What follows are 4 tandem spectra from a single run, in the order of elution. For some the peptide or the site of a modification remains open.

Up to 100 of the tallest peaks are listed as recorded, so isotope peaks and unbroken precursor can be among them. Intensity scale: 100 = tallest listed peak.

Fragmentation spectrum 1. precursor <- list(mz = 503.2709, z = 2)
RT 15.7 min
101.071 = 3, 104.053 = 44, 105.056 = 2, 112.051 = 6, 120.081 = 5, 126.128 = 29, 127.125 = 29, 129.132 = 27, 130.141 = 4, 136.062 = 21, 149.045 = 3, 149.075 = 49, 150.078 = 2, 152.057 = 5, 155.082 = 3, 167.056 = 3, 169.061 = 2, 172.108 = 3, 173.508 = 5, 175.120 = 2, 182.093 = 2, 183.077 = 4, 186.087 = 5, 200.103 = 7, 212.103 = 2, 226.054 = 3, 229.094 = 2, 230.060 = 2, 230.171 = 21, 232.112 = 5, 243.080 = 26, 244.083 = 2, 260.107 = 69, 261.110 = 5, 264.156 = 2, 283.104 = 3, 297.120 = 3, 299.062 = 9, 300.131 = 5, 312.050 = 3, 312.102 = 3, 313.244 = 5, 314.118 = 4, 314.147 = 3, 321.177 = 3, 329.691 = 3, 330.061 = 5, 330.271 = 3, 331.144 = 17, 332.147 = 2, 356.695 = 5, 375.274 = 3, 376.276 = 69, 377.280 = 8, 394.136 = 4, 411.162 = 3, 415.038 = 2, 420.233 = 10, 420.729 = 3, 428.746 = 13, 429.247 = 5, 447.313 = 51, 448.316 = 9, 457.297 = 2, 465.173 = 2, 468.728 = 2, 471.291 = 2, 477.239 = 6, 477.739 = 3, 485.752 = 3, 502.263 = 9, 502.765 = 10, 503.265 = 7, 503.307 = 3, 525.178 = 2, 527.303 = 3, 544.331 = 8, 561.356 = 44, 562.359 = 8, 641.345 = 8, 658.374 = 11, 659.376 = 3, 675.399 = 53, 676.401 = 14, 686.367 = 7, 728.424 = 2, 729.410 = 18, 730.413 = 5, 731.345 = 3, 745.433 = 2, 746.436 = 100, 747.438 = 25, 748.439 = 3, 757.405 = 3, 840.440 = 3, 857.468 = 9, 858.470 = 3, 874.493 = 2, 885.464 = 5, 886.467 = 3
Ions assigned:
y1 376.276
y2 447.313
y3 561.356
y4 675.399
y5 746.436
y6 874.493
b2 260.107
b3 331.144
y3-NH3 544.331
y4-NH3 658.374
y4-NH3++ 329.691
y5-NH3 729.410
y6-NH3 857.468
b2-NH3 243.080
b3-NH3 314.118
a2 232.112
QA-CO internal 172.108
AN internal 186.087
QA internal 200.103
NN internal 229.094
ANN internal 300.131
QAN internal 314.147
imm Q 101.071
imm M 104.053
whole tag 230.171
reporter ion 126.128
reporter ion 127.125
reporter ion 129.132
reporter ion 130.141
imm M 13C 105.056
b2-NH3 13C 244.083
b2 13C 261.110
b3 13C 332.147
y1 13C 377.280
y2 13C 448.316
y3 13C 562.359
y4-NH3 13C 659.376
y4 13C 676.401
y5-NH3 13C 730.413
y5 13C 747.438
y5 13C2 748.439
y6-NH3 13C 858.470
Proposed sequence: MQANNAK[TMT6plex], almost certain
Modified residues: a TMT 6/10/11-plex tag on K7
Formula: C38[13C]4H73N12[15N]O13S
Error: -0.4 ppm
Matched intensity: 72%
Bonds covered: 6 of 6
Neutral mass: 1004.527 Da

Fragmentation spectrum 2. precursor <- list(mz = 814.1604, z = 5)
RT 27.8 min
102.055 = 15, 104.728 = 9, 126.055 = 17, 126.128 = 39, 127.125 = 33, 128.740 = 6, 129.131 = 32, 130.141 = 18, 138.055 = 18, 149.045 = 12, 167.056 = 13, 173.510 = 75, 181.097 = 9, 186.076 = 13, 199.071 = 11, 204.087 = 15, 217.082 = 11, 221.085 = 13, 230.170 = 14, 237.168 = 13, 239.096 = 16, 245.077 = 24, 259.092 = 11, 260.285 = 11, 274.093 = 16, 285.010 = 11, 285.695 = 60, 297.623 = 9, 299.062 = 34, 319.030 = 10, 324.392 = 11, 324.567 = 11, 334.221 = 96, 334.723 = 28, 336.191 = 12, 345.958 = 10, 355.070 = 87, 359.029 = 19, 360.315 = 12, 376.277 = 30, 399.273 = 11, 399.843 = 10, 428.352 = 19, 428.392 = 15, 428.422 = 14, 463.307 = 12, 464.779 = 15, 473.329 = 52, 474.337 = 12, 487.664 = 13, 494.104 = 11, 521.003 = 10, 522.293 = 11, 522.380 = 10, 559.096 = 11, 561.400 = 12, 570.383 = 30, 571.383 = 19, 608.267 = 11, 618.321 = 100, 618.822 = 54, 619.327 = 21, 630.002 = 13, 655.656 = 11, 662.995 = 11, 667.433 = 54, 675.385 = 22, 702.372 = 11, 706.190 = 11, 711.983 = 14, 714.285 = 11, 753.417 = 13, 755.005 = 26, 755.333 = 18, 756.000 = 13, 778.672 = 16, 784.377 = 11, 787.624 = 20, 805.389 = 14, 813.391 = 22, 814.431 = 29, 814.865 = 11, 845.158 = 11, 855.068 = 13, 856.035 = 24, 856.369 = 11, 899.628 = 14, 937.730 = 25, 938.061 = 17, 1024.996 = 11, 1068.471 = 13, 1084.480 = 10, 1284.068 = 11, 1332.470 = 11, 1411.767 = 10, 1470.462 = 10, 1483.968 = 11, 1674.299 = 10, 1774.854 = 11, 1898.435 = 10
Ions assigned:
y1 376.277
y2 473.329
y2++ 237.168
y3 570.383
y3++ 285.695
y4 667.433
y4++ 334.221
b4++ 464.779
b5++ 522.293
b11 1774.854
b14+++ 711.983
b15+++ 755.005
b18+++ 856.035
imm E 102.055
whole tag 230.170
reporter ion 126.128
reporter ion 127.125
reporter ion 129.131
reporter ion 130.141
y4++ 13C 334.723
y2 13C 474.337
y3 13C 571.383
b18+++ 13C 856.369
Proposed sequence: [TMT6plex]-K[TMT6plex]EPDDSRDEDEDEDESSEEDSEDEEPPPK[TMT6plex] with an M+1 precursor, highly likely
Modified residues: a TMT 6/10/11-plex tag on the N-terminus, a TMT 6/10/11-plex tag on K1 and a TMT 6/10/11-plex tag on K29
Formula: C156[13C]12H256N37[15N]3O76
Matched intensity: 33%
Bonds covered: 10 of 28
Neutral mass: 4065.766 Da (M+1 peak)

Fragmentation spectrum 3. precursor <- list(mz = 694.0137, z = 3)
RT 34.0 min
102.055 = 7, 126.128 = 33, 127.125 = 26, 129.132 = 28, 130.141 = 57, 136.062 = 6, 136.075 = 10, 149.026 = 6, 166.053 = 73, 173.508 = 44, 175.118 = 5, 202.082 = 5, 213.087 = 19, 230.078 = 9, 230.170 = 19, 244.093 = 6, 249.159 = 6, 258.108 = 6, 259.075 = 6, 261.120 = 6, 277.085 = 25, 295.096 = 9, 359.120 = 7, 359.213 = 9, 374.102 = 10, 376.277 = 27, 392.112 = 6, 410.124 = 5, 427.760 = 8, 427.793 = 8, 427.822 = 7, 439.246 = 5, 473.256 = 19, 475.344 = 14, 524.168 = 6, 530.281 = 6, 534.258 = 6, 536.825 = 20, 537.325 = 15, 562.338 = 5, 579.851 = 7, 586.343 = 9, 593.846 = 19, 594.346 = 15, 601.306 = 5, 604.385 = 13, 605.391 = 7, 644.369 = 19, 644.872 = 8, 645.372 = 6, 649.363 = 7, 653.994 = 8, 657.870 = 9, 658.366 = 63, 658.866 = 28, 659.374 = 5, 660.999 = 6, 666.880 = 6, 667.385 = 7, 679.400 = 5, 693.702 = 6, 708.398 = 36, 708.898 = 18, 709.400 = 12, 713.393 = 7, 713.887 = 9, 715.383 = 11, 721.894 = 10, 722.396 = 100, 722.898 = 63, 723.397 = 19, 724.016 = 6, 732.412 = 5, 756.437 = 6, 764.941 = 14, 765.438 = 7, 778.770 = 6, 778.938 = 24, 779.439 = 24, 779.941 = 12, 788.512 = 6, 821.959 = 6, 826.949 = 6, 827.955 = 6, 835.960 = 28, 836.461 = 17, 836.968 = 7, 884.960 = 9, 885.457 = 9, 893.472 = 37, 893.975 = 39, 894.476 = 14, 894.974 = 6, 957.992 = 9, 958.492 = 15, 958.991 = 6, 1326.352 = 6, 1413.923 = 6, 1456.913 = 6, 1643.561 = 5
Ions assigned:
y1 166.053
y2 295.096
y3 410.124
y4 524.168
b1 359.213
b2 473.256
b3 586.343
b4 715.383
b5++ 536.825
b6++ 593.846
b7++ 658.366
b8++ 722.396
b9++ 778.938
b10++ 835.960
b11++ 893.472
b12++ 957.992
y2-H2O 277.085
y3-H2O 392.112
b7-H2O++ 649.363
b8-H2O++ 713.393
b8-NH3++ 713.887
b10-H2O++ 826.949
b11-NH3++ 884.960
ND-CO internal 202.082
ND internal 230.078
NE internal 244.093
EQ internal 258.108
NDE internal 359.120
imm E 102.055
whole tag 230.170
reporter ion 126.128
reporter ion 127.125
reporter ion 129.132
reporter ion 130.141
b5++ 13C 537.325
b6++ 13C 594.346
b7++ 13C 658.866
b8++ 13C 722.898
b8++ 13C2 723.397
b9++ 13C 779.439
b9++ 13C2 779.941
b10++ 13C 836.461
b10++ 13C2 836.968
b11-NH3++ 13C 885.457
b11++ 13C 893.975
b11++ 13C2 894.476
b11++ 13C3 894.974
b12++ 13C 958.492
b12++ 13C2 958.991
Proposed sequence: [TMT6plex]-ENIEK[TMT6plex]NEQINDEM[Oxidation], almost certain
Modified residues: a TMT 6/10/11-plex tag on the N-terminus, a TMT 6/10/11-plex tag on K5 and oxidation on M13
Formula: C80[13C]8H144N20[15N]2O33S
Error: -0.2 ppm
Matched intensity: 68%
Bonds covered: 12 of 12
Neutral mass: 2079.019 Da
Peptide ends: one end was not made by the enzyme

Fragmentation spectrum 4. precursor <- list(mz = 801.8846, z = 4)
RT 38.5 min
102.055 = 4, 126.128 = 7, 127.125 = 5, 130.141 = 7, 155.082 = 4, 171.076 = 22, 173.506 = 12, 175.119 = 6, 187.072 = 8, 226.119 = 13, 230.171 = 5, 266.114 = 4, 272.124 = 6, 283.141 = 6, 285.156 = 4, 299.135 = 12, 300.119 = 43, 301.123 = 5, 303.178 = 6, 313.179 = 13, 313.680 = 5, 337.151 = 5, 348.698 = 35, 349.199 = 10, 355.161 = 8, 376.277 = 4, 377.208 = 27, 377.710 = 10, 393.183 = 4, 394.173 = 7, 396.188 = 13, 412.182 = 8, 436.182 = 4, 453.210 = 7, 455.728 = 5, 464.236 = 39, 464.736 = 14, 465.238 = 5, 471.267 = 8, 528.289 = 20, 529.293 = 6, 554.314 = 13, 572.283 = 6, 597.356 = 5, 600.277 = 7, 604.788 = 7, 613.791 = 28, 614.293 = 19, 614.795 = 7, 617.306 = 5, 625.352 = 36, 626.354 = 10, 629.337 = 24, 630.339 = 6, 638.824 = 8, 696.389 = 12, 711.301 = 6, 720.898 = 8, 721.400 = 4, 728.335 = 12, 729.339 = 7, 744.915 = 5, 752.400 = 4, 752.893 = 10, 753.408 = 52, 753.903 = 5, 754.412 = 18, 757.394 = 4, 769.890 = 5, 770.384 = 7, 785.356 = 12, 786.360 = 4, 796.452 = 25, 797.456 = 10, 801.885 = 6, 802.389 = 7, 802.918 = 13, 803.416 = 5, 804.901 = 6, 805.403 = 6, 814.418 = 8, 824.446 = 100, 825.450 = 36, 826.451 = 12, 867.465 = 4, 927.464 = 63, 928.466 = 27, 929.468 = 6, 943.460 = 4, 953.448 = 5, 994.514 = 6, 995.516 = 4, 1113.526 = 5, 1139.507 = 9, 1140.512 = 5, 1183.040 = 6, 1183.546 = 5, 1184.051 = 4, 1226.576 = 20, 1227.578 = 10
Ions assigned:
y1 175.119
y3 303.178
y5 471.267
y6 528.289
y7 629.337
y8 757.394
y9 814.418
y10 927.464
y10++ 464.236
y12 1113.526
y13 1226.576
y13++ 613.791
b4 554.314
b5 625.352
b6 696.389
b7 753.408
b8 824.446
b10 994.514
y13-H2O++ 604.788
a5 597.356
a8 796.452
precursor++++ 801.885
GP internal 155.082
P[Oxidation]G internal 171.076
GE internal 187.072
PQ internal 226.119
GPQ internal 283.141
QGP[Oxidation] internal 299.135
GEP[Oxidation] internal 300.119
P[Oxidation]GPQ internal 396.188
P[Oxidation]GPQG internal 453.210
P[Oxidation]GPQGF internal 600.277
imm E 102.055
whole tag 230.171
reporter ion 126.128
reporter ion 127.125
reporter ion 130.141
GEP[Oxidation] internal 13C 301.123
y10++ 13C 464.736
y10++ 13C2 465.238
y6 13C 529.293
y13++ 13C 614.293
y13++ 13C2 614.795
b5 13C 626.354
y7 13C 630.339
b7 13C 754.412
a8 13C 797.456
b8 13C 825.450
b8 13C2 826.451
y10 13C 928.466
y10 13C2 929.468
b10 13C 995.516
y13 13C 1227.578
Proposed sequence: [TMT6plex]-GPP[Oxidation]GAAGAP[Oxidation]GPQGFQGP[Oxidation]AGEP[Oxidation]GEP[Oxidation]GQTGPAGAR, more likely than not or [TMT6plex]-GPP[Oxidation]GAAGAP[Oxidation]GP[Oxidation]QGFQGPAGEP[Oxidation]GEP[Oxidation]GQTGPAGAR, less likely
The site of the modification is ambiguous.
Neutral mass: 3203.509 Da

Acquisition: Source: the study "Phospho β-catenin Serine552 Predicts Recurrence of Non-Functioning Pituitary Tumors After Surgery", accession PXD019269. Sampled organism(s): Homo sapiens. Phosphoproteomic comparison of non-functioning pituitary neuroendocrine tumours grouped as non-invasive/non-recurrent, invasive and recurrent, aiming to find phosphorylation markers of recurrence after surgery. Tumour lysates were pooled per subgroup, TMT 4-plex labelled, combined, fractionated into 12 fractions and each fraction run in duplicate. Sample details: material: pituitary tumour tissue; clinical group: non-functioning pituitary tumour; extract: TiO2 phosphopeptide enrichment; tmt channels: non-invasive/non-recurrent (126), invasive (127, 129), recurrent (130); fraction: bRPLC fraction 8. The protease used was trypsin. MS instrument: LTQ Orbitrap | fragmentation: HCD.